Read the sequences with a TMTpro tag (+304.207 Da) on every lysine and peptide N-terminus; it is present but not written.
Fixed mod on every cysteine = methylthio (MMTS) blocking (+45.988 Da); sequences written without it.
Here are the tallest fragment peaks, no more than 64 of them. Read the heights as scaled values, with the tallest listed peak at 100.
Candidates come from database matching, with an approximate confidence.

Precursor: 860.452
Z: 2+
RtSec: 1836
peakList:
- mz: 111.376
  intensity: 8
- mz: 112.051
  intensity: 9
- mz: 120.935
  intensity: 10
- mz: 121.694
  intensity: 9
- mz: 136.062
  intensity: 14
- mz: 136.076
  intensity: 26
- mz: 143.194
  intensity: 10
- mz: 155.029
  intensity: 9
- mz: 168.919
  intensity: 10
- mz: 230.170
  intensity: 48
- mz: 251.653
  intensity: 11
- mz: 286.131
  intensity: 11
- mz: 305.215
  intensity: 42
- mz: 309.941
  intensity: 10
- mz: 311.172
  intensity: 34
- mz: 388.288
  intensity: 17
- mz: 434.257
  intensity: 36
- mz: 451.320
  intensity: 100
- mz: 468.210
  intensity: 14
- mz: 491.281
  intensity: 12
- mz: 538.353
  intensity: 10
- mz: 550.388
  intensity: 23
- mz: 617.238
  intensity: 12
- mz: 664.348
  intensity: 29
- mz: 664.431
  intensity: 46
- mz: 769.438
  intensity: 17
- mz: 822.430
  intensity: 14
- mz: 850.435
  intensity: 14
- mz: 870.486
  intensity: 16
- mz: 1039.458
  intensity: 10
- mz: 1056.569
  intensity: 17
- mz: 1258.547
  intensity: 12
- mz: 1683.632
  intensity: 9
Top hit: ETEWTSGSSK
Conf.: high
Calculated mass: 1718.8972 Da; Bonds covered: 6 of 9; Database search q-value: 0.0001; From protein: Lamina-associated polypeptide 2, isoforms beta/gamma (TMPO, P42167); Location: 230-239
Labelled peaks: 305.215 is tag ion, 434.257 is b1, 451.320 is y1, 538.353 is y2, 664.348 is b3, 769.438 is y5, 822.430 is a4, 850.435 is b4, 870.486 is y6, 1056.569 is y7

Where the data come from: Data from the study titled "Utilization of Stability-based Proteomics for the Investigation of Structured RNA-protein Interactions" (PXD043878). Sampled organism(s): Homo sapiens. Sample details: strain: LNCaP; material: nuclear lysate. Proteolytic enzyme: trypsin. Fragmentation by HCD; spectra measured on Orbitrap Exploris 480.